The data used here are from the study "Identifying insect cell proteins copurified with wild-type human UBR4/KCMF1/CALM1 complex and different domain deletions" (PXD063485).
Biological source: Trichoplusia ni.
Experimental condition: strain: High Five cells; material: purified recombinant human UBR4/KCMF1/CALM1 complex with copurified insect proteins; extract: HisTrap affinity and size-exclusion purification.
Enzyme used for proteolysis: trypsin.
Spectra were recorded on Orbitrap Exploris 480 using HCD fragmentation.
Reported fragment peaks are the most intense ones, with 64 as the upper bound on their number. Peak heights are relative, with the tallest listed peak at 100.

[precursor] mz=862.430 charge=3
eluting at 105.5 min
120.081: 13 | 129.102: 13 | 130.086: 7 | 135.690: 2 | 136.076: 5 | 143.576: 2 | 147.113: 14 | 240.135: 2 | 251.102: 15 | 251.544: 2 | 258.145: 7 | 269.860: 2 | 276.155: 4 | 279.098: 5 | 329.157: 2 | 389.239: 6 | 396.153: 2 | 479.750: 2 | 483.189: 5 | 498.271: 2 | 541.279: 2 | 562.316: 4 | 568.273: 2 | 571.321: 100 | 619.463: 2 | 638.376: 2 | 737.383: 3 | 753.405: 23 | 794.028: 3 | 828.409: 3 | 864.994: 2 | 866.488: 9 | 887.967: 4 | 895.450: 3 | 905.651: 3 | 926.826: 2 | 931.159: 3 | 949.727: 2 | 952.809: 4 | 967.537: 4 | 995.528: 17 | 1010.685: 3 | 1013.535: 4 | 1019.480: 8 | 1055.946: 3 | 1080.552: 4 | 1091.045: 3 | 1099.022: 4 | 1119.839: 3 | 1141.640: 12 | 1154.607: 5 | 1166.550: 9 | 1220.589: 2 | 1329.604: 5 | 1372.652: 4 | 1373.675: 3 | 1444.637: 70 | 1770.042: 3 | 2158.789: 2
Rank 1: DYFGLLYEDRGDPRVWVDLEK
Confidence: 90%
Runners-up: n/a
Modifications: none | Formula: C119H173N29O36 | Calculated monoisotopic mass: 2584.2598 Da | Intensity explained: 70% | Source protein: Protein 4.1 homolog isoform X1 (LOC113494423, A0A7E5VJS5) | Position in protein: 70-90 | Protein's organism: Trichoplusia ni | Observed mass: 2584.268 Da | Residues the ladder does not order: D1-Y2, L5-G11, P13-D18
Ion assignments:
120.081: 13 "F immonium" | 129.102: 13 "y1-H2O" | 130.086: 7 "y1-NH3" | 135.690: 2 "?" | 136.076: 5 "Y immonium" | 143.576: 2 "?" | 147.113: 14 "y1" | 240.135: 2 "?" | 251.102: 15 "a2" | 251.544: 2 "?" | 258.145: 7 "y2-H2O" | 269.860: 2 "?" | 276.155: 4 "y2" | 279.098: 5 "b2" | 329.157: 2 "int(DRG)" | 389.239: 6 "y3" | 396.153: 2 "?" | 479.750: 2 "?" | 483.189: 5 "b4" | 498.271: 2 "?" | 541.279: 2 "?" | 562.316: 4 "y9-H2O++" | 568.273: 2 "?" | 571.321: 100 "y9++" | 619.463: 2 "?" | 638.376: 2 "int(PRVWV)" | 737.383: 3 "?" | 753.405: 23 "int(PRVWVD)" | 794.028: 3 "?" | 828.409: 3 "?" | 864.994: 2 "?" | 866.488: 9 "?" | 887.967: 4 "?" | 895.450: 3 "?" | 905.651: 3 "?" | 926.826: 2 "?" | 931.159: 3 "?" | 949.727: 2 "?" | 952.809: 4 "?" | 967.537: 4 "?" | 995.528: 17 "?" | 1010.685: 3 "?" | 1013.535: 4 "?" | 1019.480: 8 "?" | 1055.946: 3 "?" | 1080.552: 4 "y18++" | 1091.045: 3 "?" | 1099.022: 4 "b18++" | 1119.839: 3 "?" | 1141.640: 12 "y9" | 1154.607: 5 "?" | 1166.550: 9 "?" | 1220.589: 2 "?" | 1329.604: 5 "b11" | 1372.652: 4 "?" | 1373.675: 3 "?" | 1444.637: 70 "b12" | 1770.042: 3 "?" | 2158.789: 2 "?"